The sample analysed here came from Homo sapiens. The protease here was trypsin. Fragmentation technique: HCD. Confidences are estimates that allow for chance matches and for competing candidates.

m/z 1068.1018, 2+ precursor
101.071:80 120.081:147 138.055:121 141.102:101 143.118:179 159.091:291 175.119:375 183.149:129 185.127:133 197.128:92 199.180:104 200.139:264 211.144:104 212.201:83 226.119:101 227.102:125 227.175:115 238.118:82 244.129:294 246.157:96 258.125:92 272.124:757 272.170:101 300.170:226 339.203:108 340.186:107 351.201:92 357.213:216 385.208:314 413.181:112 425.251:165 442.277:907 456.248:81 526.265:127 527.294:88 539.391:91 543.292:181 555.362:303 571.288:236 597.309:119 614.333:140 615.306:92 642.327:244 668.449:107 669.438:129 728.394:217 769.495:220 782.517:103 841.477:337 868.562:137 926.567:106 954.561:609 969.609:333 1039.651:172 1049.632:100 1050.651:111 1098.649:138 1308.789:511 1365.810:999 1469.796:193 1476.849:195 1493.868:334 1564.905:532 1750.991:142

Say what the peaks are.
175.119 [y1 +R], 246.157 [y2 +A], 442.277 [y4 +PV], 555.362 [y5 +L], 668.449 [y6 +L], 769.495 [y7 +T], 868.562 [y8 +V], 969.609 [y9 +T], 1098.649 [y10 +E], 1308.789 [y12 +PL], 1365.810 [y13 +G], 1493.868 [y14 +Q], 1564.905 [y15 +A], 1750.991 [y16 +W], 272.124 [b3 +N(+0.98)GV], 385.208 [b4 +L], 571.288 [b5 +W], 642.327 [b6 +A], 425.251 [y4-NH3], 1476.849 [y14-NH3], 244.129 [a3], 357.213 [a4], 543.292 [a5], 614.333 [a6], 183.149 [internal PL-CO], 197.128 [internal PV], 199.180 [internal LL-CO], 211.144 [internal PL], 227.175 [internal LL], 258.125 [internal WA], 300.170 [internal LW], 340.186 [internal PLE], 101.071 [imm(Q)], 159.091 [imm(W)]

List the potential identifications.
N(+0.98)GVLWAQGPLETVTLLPVAR [99%]

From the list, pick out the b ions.
b3, b4, b5 and b6.